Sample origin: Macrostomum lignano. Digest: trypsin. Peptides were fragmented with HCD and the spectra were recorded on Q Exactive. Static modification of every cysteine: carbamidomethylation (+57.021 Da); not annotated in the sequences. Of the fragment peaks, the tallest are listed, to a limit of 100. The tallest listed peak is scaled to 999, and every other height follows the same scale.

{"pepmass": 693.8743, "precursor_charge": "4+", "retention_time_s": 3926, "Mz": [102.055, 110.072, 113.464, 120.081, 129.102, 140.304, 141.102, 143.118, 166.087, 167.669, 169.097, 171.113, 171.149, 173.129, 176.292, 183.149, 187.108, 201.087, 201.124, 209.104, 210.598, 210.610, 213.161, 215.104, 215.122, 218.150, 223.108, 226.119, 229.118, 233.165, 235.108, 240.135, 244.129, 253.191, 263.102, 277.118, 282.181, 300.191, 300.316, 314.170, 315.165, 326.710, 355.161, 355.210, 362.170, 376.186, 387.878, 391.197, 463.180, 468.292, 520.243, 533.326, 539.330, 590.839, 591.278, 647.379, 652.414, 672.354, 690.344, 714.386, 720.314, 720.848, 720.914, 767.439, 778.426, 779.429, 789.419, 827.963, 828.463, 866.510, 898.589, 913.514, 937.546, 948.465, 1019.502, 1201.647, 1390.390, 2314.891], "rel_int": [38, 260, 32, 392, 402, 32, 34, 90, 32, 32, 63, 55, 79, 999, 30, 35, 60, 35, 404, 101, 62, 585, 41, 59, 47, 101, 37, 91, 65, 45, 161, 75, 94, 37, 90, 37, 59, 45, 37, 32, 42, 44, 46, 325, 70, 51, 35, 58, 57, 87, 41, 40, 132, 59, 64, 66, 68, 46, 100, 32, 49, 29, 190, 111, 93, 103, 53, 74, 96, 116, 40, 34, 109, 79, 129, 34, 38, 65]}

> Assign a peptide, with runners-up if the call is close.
{"SLVEKDFEAVVDFIDKAVDIAIHAK": "very strong"}

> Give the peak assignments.
imm(E) 102.06
imm(H) 110.07
imm(F) 120.08
y1-H2O 129.10
internal AV-CO 143.12
internal AV 171.11
a2 173.13
internal VD-CO 187.11
internal EA 201.09
b2 201.12
internal HA 209.10
internal LV 213.16
internal VD 215.10
y2 218.15
internal VE 229.12
internal DF-CO 235.11
internal KD 244.13
internal DF 263.10
internal FE 277.12
b3-H2O 282.18
b3 300.19
internal VVD 314.17
internal DKA 315.17
y6++ 326.71
y3 355.21
internal VDF 362.17
internal DFI 376.19
internal KDF 391.20
internal DFEA 463.18
y4 468.29
internal EKDF 520.24
y10++ 533.33
y5 539.33
y11++ 590.84
y12++ 647.38
y6 652.41
b6 672.35
y13++ 720.91
y7 767.44
y14++ 778.43
y15++ 827.96
y15++ 13C 828.46
y8 866.51
y9 937.55
b8 948.47
b9 1019.50

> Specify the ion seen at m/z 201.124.
The peak at m/z 201.124 is the ion b2, which here means the first 2 residues (SL), charge 1+.

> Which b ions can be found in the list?
b2, b3, b6, b8 and b9.

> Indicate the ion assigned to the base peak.
The signal at m/z 173.129 corresponds to a2, namely the first 2 residues (SL), charge 1+, minus CO.